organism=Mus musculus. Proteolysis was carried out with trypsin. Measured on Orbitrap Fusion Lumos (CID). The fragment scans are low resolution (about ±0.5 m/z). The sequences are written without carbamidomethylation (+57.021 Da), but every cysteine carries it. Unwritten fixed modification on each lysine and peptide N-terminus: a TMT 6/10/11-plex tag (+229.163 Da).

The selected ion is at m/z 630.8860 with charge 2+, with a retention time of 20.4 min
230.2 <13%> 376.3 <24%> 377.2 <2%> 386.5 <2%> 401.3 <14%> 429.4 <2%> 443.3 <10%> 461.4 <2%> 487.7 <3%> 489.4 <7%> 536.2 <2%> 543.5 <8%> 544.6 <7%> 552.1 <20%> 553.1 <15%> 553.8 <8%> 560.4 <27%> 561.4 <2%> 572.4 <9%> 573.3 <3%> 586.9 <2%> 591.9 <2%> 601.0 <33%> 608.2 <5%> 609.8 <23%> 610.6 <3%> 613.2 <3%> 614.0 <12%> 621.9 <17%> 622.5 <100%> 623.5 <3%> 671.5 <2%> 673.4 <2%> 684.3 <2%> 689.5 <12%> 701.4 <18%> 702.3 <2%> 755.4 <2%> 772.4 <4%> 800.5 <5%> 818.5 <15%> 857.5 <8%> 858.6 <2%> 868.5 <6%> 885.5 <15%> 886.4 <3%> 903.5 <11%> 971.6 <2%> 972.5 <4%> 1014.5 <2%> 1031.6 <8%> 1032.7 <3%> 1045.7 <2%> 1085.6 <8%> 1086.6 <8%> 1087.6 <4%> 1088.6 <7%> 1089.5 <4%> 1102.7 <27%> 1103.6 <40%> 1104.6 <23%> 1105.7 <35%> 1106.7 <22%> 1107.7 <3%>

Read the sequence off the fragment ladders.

In neutral form, the 2+ precursor at m/z 630.8860 has a mass of 1259.757 Da.

y series, C-terminal end first, starting from the mass of water plus a proton (19.018):
y1 376.3: +357.3 = K(+229.16)
y2 489.4: +113.1 = L/I
y3 560.4: +71.0 = A
y4 689.5: +129.1 = E
y5 818.5: +129.0 = E
MH+ exceeds the last y ion by 442.3, corresponding to a gap, perhaps G + R, or N + V, after taking off the terminal +229.16

The b ions, taken from the N-terminus, build up from a proton (1.007):
b2 443.3: +442.3 = a gap, perhaps G + R, or N + V, after taking off the terminal +229.16
b3 572.4: +129.1 = E
b4 701.4: +129.0 = E
b5 772.4: +71.0 = A
b6 885.5: +113.1 = L/I
Beyond the last b ion, up to the whole peptide (MH+, less water): 357.3 = K(+229.16)

Partial sequence: [442.3]EEALK. L stands for leucine or isoleucine, which have the same mass.

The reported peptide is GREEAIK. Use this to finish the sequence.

- [TMT6plex]-GR: calculated 442.286, observed 442.3
Calculated mass 1259.760 Da; observed 1259.757 Da.

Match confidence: 0.99
Peaks accounted for:
y1+ 376.3
y1+ isotope 377.2
b2+ 443.3
y2+ 489.4
y3+ 560.4
y3+ isotope 561.4
b3+ 572.4
b3+ isotope 573.3
precursor-H2O++ 621.9
y4-H2O+ 671.5
b4-NH3+ 684.3
y4+ 689.5
b4+ 701.4
b4+ isotope 702.3
b5-NH3+ 755.4
b5+ 772.4
y5-H2O+ 800.5
y5+ 818.5
a6+ 857.5
b6-NH3+ 868.5
b6+ 885.5
b6+ isotope 886.4